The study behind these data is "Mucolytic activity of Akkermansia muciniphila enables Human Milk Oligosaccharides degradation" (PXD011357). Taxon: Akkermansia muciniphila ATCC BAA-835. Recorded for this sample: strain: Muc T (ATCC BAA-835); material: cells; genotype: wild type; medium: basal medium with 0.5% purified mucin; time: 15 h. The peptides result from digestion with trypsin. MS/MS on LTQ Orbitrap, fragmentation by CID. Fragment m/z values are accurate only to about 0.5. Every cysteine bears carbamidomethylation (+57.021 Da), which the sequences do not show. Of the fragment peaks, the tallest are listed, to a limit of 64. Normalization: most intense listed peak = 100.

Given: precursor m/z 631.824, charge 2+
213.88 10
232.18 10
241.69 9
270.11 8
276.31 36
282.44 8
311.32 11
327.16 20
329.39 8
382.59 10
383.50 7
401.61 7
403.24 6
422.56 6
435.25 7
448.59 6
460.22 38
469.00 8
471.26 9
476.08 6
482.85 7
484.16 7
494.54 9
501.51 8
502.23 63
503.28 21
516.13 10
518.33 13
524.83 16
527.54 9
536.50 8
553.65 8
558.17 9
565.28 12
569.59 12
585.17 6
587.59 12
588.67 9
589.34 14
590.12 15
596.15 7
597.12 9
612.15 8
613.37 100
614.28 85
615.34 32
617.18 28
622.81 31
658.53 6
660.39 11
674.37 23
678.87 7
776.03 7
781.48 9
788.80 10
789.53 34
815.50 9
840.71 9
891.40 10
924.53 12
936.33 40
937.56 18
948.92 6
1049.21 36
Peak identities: 476.08 = y4+; 674.37 = y6+; 789.53 = y7+; 936.33 = y8+; 469.00 = y8++; 1049.21 = y9+; 213.88 = b2+; 327.16 = b3+; 589.34 = b5+; 622.81 = precursor-H2O++
Interpretation: NVLFDPTDSVR, 98%
Chemical formula: C55H87N15O19; Calculated monoisotopic mass: 1261.6303 Da; Bonds covered: 5 of 10; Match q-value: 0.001; Protein's organism: Akkermansia muciniphila; Neutral mass: 1261.633 Da; Stretches of unproven order: N1-V2, P6-T7, D8-R11